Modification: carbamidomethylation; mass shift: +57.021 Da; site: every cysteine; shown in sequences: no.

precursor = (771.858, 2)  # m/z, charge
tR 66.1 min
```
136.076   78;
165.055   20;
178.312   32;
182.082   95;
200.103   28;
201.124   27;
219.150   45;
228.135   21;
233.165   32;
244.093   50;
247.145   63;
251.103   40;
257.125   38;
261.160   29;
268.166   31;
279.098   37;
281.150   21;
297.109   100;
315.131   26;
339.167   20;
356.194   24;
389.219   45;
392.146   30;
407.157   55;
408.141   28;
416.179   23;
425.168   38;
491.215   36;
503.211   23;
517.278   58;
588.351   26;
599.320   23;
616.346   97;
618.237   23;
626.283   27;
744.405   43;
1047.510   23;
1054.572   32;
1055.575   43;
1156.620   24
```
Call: FLQQVQSDTAQN(+0.98)Y (prob. 99%)
Modified residues: deamidation on N12
Matched intensity: 65%
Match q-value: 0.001
Species: Homo sapiens
Observed mass: 1541.701 Da
Order taken from the database: F1-L2, S7-T9
Ion assignments:
ion	m/z
imm. Y	136.076
y1	182.082
int AQ	200.103
int QV	228.135
a2	233.165
int QN(+0.98)	244.093
int QQ	257.125
b2	261.160
y2-H2O	279.098
y2	297.109
int AQN(+0.98)	315.131
int QQV	356.194
b3	389.219
y3-H2O	407.157
y3-NH3	408.141
int DTAQ	416.179
y3	425.168
b4	517.278
a5	588.351
b5-NH3	599.320
b5	616.346
b6	744.405
b9	1047.510

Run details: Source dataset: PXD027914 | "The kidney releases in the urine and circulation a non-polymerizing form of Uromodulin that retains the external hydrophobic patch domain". Sampled organism(s): Homo sapiens. Recorded for this sample: method: Orbitrap Fusion Lumos, chymotrypsin digest, EThcD. Enzymatic digestion was performed using chymotrypsin. The spectra were recorded with HCD fragmentation.